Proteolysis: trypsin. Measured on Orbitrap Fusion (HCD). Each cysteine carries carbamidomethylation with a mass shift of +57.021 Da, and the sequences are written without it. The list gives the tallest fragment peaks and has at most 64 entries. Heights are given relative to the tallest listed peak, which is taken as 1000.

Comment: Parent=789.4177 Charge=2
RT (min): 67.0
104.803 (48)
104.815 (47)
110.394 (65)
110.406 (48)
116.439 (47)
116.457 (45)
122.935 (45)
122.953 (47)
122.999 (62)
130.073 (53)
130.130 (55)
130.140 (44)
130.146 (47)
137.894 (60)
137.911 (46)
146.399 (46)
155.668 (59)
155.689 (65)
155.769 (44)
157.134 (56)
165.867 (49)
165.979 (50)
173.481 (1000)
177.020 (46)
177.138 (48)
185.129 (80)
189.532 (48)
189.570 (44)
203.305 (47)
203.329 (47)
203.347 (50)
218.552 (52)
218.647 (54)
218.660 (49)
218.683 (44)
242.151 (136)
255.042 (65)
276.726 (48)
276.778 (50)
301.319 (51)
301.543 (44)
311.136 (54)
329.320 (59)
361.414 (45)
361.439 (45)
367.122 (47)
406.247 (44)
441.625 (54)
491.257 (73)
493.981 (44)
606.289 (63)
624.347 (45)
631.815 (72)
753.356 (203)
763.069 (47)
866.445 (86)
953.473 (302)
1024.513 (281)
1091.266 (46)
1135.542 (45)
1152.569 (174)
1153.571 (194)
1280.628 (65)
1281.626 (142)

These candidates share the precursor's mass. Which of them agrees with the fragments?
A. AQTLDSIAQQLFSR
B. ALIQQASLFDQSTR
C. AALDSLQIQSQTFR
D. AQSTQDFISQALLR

ALIQQASLFDQSTR, choice B.

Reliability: very high
Labelled peaks: y(8) (953.473), y(9) (1024.513), y(6) (753.356), y(10) isotope (1153.571), y(10) (1152.569), y(7) (866.445), b(2) (185.129), y(4) (491.257), y(11)-H2O++ (631.815), y(11) (1280.628), y(5) (606.289), a(2) (157.134), y(10)-NH3 (1135.542)